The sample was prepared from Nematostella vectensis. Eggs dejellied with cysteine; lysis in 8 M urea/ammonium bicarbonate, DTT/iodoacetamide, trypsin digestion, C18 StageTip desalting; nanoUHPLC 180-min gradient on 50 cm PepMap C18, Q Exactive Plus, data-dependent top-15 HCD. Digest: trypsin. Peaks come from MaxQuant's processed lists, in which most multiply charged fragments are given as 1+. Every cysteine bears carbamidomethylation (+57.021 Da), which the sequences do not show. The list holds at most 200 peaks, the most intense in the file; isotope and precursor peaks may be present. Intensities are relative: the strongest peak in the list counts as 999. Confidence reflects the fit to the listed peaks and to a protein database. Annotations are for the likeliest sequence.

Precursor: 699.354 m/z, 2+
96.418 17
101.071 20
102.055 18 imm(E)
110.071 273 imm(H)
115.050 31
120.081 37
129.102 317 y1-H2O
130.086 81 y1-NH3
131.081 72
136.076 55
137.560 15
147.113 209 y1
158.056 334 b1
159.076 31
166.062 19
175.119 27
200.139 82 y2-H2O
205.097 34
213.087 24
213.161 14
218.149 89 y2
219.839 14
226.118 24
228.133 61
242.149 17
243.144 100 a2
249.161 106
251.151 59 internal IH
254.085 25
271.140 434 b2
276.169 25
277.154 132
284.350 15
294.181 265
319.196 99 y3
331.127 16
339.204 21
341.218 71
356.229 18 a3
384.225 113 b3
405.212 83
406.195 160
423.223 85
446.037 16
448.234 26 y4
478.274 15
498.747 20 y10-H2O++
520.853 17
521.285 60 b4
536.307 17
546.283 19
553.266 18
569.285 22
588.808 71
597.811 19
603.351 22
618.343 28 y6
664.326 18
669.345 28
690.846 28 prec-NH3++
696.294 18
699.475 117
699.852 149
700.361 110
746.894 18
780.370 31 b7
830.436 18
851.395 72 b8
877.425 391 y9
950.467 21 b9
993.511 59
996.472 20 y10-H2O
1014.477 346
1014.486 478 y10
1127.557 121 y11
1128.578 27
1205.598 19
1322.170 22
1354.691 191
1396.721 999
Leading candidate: (+43.01)-NIIHGSDAVETAK
Confidence: probable
Mods: carbamylation on the N-terminus | Molecular formula: C58H96N18O22 | Calculated mass: 1396.6947 Da | Matched intensity: 47% | Organism: Nematostella vectensis